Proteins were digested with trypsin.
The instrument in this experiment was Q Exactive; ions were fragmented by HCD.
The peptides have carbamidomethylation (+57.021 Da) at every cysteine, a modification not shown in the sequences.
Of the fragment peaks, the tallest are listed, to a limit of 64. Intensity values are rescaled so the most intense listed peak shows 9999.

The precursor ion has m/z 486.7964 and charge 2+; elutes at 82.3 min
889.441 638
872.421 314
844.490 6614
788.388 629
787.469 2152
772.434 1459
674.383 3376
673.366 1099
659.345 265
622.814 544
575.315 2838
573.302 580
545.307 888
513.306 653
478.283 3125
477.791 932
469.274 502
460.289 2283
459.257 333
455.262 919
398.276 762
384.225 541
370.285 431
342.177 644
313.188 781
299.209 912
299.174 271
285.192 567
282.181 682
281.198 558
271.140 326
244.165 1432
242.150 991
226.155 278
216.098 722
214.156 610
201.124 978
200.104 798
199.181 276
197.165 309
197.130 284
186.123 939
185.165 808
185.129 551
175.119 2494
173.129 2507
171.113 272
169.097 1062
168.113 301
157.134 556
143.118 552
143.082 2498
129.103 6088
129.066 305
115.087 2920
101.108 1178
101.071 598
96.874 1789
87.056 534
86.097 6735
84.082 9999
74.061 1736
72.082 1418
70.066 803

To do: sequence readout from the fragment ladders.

Neutral mass 971.578 Da (precursor m/z 486.7964, 2+).

y ladder as read from the C-terminus, with water plus a proton (19.018) as the base:
y1 175.119: +156.101 = R
y? 460.289: +285.170 = residues not identified by this step
y? 575.315: +115.026 = D
y? 674.383: +99.068 = V
y? 787.469: +113.086 = L/I
y? 844.490: +57.021 = G
MH+ exceeds the last y ion by 128.10, corresponding to K

b series, N-terminal end first, starting from the mass of a proton (1.007):
b2 186.123: +185.116 = a gap, perhaps G + K
b3 299.209: +113.086 = L/I
b4 398.276: +99.067 = V
b5 513.306: +115.030 = D

Combined: KGLVD(285.170 Da)R. These steps give only the mass of each gap. I and L are not distinguished.

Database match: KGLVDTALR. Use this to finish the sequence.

TAL weighs 285.169, for the gap of 285.170.
Its calculated mass is 971.576 Da, and the precursor gives 971.578.

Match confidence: 99%
Marked peaks: 72.082: imm. V, 74.061: imm. T, 84.082: imm. K-NH3, 86.097: imm. L/I, 101.108: a1, 143.118: internal-GL-CO, 157.134: internal-AL-CO, 168.113: b2-H2O, 169.097: b2-NH3, 171.113: internal-GL, 175.119: y1, 185.129: internal-AL, 186.123: b2, 281.198: b3-H2O, 282.181: b3-NH3, 299.209: b3, 370.285: a4, 398.276: b4, 460.289: y4, 477.791: precursor-H2O++, 478.283: precursor-NH3++, 513.306: b5, 575.315: y5, 674.383: y6, 787.469: y7, 844.490: y8
Probable co-eluting peptide: AAAGALITNTNSQPK [z=3] - 143.082: b2, 244.165: y2, 271.140: b4, 342.177: b5, 455.262: b6, 459.257: y4, 573.302: y5, 788.388: y7, 889.441: y8